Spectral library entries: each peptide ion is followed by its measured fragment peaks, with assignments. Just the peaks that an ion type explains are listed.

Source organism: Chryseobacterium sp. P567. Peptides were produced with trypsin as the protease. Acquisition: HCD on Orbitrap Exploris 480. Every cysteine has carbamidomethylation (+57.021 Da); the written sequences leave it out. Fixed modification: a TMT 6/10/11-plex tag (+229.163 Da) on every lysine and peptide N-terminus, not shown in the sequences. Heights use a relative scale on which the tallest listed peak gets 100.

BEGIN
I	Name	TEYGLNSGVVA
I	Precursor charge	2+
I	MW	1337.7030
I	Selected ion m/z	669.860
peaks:
1051.524[100] (b(8))
793.428[70] (b(5))
680.345[68] (b(4))
189.123[38] (y(2))
907.471[26] (b(6))
1150.593[20] (b(9))
994.503[19] (b(7))
623.323[19] (b(3))
460.260[16] (b(2))
1122.598[16] (a(9))
1033.514[16] (b(8)-H2O)
230.170[14] (cleaved tag)
765.434[14] (a(5))
1034.502[11] (b(8)-NH3)
1023.529[7] (a(8))
662.334[7] (b(4)-H2O)
241.093[6] (int(NSG-H2O))
331.217[5] (b(1))
136.076[5] (immonium Y)
966.509[4] (a(7))
171.149[4] (int(VV-CO))
976.492[3] (b(7)-H2O)
244.129[3] (int(SGV))
228.134[3] (int(LN))
595.330[3] (a(3))
259.104[3] (int(NSG))
879.474[3] (a(6))
199.144[3] (int(VV))
145.060[3] (int(SG))
1133.571[2] (b(9)-NH3)
171.113[2] (y(2)-H2O)
775.419[2] (b(5)-H2O)
432.264[2] (a(2))
285.155[2] (int(GLN))
END
Confidence: almost certain

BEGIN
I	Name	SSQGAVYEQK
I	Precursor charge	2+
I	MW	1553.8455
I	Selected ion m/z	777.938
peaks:
230.170[100] (cleaved tag)
759.419[57] (b(6))
660.352[52] (b(5))
796.438[44] (y(4))
376.276[41] (y(1))
504.335[38] (y(2))
1051.524[36] (b(8))
769.419[34] (precursor-NH3²⁺)
633.378[33] (y(3))
317.202[27] (b(1))
768.924[26] (precursor-H2O²⁺)
1023.563[25] (y(7))
922.483[24] (b(7))
895.503[22] (y(5))
532.294[22] (b(3))
632.357[21] (a(5))
589.313[20] (b(4))
404.235[19] (b(2))
1238.662[17] (y(9))
1179.583[15] (b(9))
289.208[12] (a(1))
731.426[11] (a(6))
966.542[11] (y(6))
1151.614[9] (y(8))
487.308[7] (y(2)-NH3)
136.076[7] (immonium Y)
376.242[7] (a(2))
504.295[6] (a(3))
894.492[6] (a(7))
386.223[5] (b(2)-H2O)
514.282[4] (b(3)-H2O)
1134.598[3] (y(8)-NH3)
615.366[3] (y(3)-H2O)
END
Confidence: highly likely

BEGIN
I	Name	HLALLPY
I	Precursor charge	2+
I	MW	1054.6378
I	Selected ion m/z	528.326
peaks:
279.134[100] (y(2))
551.350[87] (b(3))
664.434[82] (b(4))
480.313[27] (b(2))
367.229[26] (b(1))
777.517[19] (b(5))
636.439[13] (a(4))
230.170[9] (cleaved tag)
749.523[7] (a(5))
332.721[4] (b(4)²⁺)
339.234[4] (a(1))
523.355[4] (a(3))
452.318[3] (a(2))
182.081[3] (y(1))
392.218[2] (y(3))
211.144[1] (int(LP))
183.149[1] (int(LP-CO))
END
Confidence: almost certain